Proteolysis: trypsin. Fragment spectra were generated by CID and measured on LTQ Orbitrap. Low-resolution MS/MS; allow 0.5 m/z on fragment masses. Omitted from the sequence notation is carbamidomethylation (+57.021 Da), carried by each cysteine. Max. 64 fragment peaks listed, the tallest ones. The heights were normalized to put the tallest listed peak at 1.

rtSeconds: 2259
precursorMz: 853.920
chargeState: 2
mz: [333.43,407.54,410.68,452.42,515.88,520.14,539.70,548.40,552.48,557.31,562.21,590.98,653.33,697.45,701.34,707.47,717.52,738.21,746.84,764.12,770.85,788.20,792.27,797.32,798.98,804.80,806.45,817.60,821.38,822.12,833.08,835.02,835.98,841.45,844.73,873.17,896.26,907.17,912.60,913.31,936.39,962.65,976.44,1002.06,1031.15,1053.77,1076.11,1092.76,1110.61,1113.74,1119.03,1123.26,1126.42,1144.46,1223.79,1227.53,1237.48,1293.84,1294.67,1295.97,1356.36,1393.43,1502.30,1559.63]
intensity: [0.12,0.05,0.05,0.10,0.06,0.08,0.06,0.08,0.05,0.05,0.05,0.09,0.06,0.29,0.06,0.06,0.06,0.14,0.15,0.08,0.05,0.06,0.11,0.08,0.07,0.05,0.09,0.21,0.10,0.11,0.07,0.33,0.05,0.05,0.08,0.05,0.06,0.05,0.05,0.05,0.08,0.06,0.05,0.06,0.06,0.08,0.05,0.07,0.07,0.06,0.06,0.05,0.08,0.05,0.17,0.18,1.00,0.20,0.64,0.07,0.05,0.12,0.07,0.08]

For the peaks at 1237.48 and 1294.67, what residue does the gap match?
The distance between the peaks is 57.19, which fits the residue mass of glycine (G), 57.02.

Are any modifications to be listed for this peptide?
The answer is no.

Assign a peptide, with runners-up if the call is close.
ITVVGPDIDDAMFEGK 99%

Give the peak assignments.
1237.48 = y11+; 1294.67 = y12+; 697.45 = y13++; 1227.53 = b12+; 746.84 = y14++; 1393.43 = y13+; 452.42 = b5-H2O+; 844.73 = precursor-H2O++; 797.32 = y7+